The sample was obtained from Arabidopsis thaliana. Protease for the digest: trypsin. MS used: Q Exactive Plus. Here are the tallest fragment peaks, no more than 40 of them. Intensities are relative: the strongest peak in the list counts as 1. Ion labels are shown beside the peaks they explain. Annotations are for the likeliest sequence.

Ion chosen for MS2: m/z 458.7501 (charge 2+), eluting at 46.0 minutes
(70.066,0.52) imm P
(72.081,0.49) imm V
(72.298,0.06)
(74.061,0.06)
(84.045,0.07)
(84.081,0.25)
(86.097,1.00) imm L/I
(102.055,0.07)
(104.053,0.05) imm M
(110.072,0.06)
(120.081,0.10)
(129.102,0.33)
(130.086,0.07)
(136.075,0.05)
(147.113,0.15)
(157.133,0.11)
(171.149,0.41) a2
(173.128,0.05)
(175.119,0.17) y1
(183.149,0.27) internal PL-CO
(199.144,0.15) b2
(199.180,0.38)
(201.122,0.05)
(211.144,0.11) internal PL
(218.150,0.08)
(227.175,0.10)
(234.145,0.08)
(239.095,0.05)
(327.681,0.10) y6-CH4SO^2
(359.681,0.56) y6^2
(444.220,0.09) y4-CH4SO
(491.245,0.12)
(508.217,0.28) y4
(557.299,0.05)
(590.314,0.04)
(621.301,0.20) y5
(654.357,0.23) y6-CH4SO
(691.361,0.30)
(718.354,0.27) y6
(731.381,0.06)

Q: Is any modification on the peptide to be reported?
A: Yes, it has oxidation on M6.

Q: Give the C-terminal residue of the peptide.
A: Arginine, symbol R.

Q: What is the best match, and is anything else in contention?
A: VVPLAM(ox)DR
Probability correct: 0.95

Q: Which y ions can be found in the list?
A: y1, y4, y5 and y6.

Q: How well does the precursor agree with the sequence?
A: Calculated m/z 458.7497 implies an error of +0.9 ppm.